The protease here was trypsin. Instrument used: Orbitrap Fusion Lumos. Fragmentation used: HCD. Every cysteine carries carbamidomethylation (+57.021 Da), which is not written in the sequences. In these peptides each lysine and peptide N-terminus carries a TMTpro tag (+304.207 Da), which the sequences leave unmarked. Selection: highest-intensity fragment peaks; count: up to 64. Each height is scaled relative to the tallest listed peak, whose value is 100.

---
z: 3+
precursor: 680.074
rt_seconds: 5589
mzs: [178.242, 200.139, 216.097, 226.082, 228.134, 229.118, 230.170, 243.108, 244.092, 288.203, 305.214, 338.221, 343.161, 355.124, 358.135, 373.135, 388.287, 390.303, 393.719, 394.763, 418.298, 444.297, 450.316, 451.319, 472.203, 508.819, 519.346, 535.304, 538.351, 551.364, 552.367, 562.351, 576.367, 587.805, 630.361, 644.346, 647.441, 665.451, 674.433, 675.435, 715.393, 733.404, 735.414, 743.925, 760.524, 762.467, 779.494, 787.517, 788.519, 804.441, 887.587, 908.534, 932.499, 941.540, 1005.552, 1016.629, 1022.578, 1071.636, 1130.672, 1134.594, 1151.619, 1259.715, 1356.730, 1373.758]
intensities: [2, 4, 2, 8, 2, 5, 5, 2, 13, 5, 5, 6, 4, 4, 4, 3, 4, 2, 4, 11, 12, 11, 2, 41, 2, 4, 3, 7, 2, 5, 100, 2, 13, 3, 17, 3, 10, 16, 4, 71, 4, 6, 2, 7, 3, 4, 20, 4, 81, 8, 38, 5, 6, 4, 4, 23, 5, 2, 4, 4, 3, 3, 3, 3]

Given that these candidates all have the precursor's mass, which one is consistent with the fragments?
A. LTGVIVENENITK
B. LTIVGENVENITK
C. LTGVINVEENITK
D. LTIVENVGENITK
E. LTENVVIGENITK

Answer: A

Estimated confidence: almost certain
Fragment assignments: 451.319: y1; 552.367: y2; 665.451: y3; 779.494: y4; 908.534: y5; 1022.578: y6; 1151.619: y7; 418.298: b1; 519.346: b2; 576.367: b3; 675.435: b4; 788.519: b5; 887.587: b6; 1016.629: b7; 1130.672: b8; 1259.715: b9; 1373.758: b10; 647.441: y3-H2O; 762.467: y4-NH3; 1005.552: y6-NH3; 1134.594: y7-NH3; 1356.730: b10-NH3; 390.303: a1; 760.524: a5; 200.139: internal-NI-CO; 216.097: internal-EN-CO; 226.082: internal-EN-H2O; 228.134: internal-NI; 229.118: internal-VE; 244.092: internal-EN; 343.161: internal-VEN; 355.124: internal-ENE-H2O; 358.135: internal-NEN; 373.135: internal-ENE; 472.203: internal-VENE; 305.214: whole tag